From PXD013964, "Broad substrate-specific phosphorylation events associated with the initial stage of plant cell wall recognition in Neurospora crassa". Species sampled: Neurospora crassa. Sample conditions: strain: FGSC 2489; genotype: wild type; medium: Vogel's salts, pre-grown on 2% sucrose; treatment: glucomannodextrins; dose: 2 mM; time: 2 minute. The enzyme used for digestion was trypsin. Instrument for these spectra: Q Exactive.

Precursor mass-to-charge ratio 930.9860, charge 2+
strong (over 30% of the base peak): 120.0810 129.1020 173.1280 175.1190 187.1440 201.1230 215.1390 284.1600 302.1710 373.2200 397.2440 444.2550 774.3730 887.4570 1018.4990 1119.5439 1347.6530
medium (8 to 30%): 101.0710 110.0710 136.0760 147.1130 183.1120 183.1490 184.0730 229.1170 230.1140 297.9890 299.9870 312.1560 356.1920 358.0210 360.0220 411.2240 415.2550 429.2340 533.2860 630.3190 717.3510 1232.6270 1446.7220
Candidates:
1. TVTLVDLTMLGSGEAPTR: firm
Modified residues: none | Formula: C79H137N21O28S | Calculated mass: 1859.9663 Da | Precursor error: -4.7 ppm | Matched intensity: 76% | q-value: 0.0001 | Protein's organism: Neurospora crassa | Observed mass: 1859.957 Da | Residues the ladder does not order: T1-V2, G13-E14, P16-T17
Fragment matches: 173.1280: a2, 175.1190: y1, 183.1120: b2-H2O, 187.1440: int(TL-CO), 201.1230: b2, 215.1390: int(TL), 229.1170: int(DL), 284.1600: b3-H2O, 302.1710: b3, 356.1920: y3-NH3, 373.2200: y3, 397.2440: b4-H2O, 415.2550: b4, 429.2340: int(TLVD), 444.2550: y4, 630.3190: y6, 717.3510: y7, 774.3730: y8, 887.4570: y9, 1018.4990: y10, 1119.5439: y11, 1232.6270: y12, 1347.6530: y13, 1446.7220: y14